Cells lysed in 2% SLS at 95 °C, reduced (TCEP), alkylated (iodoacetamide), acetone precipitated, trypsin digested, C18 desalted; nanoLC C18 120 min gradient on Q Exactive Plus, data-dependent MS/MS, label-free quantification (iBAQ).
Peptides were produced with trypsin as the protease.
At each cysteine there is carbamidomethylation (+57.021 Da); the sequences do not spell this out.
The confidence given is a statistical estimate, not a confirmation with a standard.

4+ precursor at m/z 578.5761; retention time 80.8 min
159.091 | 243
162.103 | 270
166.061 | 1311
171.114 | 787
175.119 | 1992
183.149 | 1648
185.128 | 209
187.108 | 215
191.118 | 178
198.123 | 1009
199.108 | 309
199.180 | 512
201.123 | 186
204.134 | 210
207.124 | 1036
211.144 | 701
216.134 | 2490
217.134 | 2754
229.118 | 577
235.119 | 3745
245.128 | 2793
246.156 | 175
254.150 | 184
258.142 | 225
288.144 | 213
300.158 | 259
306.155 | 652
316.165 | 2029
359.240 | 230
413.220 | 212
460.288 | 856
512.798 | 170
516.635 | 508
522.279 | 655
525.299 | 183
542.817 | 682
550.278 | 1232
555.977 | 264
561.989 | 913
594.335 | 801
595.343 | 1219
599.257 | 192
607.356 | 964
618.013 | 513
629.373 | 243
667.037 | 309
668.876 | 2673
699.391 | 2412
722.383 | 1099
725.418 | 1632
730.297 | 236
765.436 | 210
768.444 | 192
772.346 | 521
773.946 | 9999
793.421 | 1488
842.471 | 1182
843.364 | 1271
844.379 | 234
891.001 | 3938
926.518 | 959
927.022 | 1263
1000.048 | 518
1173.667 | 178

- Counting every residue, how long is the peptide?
  Residues: 21.

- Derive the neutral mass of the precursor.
  (m/z − 1.00728) × 4 = 2310.275 Da.

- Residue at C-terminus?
  R (arginine).

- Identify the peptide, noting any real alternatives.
  #1 SKPFAPHPLFSGFIRAALAQR (0.99)

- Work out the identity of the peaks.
  y1	175.119
int PL-CO	183.149
int AL	185.128
b2-H2O	198.123
b2-NH3	199.108
int PH-CO	207.124
int PL	211.144
b2	216.134
int PF-CO	217.134
int PH	235.119
int PF	245.128
int APH	306.155
int PFA	316.165
int PFAP	413.220
int PFAPH	550.278
y15^3	561.989
y16^3	594.335
y11^2	595.343
y17^3	618.013
y6	629.373
y18^3	667.037
y12^2	668.876
y19^3	699.391
y13^2	725.418
y14-NH3^2	765.436
y7-NH3	768.444
y14^2	773.946
y15^2	842.471
y16^2	891.001
y17^2	926.518
y17^2 13C	927.022
y18^2	1000.048